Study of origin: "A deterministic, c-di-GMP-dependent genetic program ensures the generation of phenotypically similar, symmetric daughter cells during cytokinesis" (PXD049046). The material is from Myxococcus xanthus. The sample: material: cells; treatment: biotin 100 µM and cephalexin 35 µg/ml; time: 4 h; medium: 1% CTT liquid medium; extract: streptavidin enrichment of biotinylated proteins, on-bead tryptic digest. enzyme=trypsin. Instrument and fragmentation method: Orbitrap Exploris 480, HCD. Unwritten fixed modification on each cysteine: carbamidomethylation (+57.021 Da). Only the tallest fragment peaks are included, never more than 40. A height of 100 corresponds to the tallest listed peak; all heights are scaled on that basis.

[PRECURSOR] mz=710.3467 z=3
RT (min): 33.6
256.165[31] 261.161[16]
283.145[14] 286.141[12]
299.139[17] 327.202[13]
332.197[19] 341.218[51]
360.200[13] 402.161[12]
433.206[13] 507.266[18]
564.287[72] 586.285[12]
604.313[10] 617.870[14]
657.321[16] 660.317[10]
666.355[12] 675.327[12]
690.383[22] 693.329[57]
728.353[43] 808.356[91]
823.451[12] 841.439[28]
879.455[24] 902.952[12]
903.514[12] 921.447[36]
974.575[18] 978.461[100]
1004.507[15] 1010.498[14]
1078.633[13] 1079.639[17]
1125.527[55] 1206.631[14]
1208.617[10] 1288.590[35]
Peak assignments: 360.200 = y3; 507.266 = y4; 564.287 = y5; 693.329 = y6; 808.356 = y7; 921.447 = y8; 978.461 = y9; 1125.527 = y10; 1288.590 = y11; 256.165 = b3; 327.202 = b4; 657.321 = b8; 728.353 = b9; 841.439 = b10; 1004.507 = b11; 675.327 = y6-H2O; 286.141 = int GLD; 433.206 = int FGLD
Possible identities:
  AALASGADAIYFGLDEGFNAR (prob. 99%)
Mods: none; Elemental formula: C95H141N25O31; Monoisotopic mass: 2128.0225 Da; Mass error: -2.0 ppm; Explained intensity: 65%; Bonds covered: 13 of 20; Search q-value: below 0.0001; Stretches of unproven order: A1-L3, S5-D8, N19-R21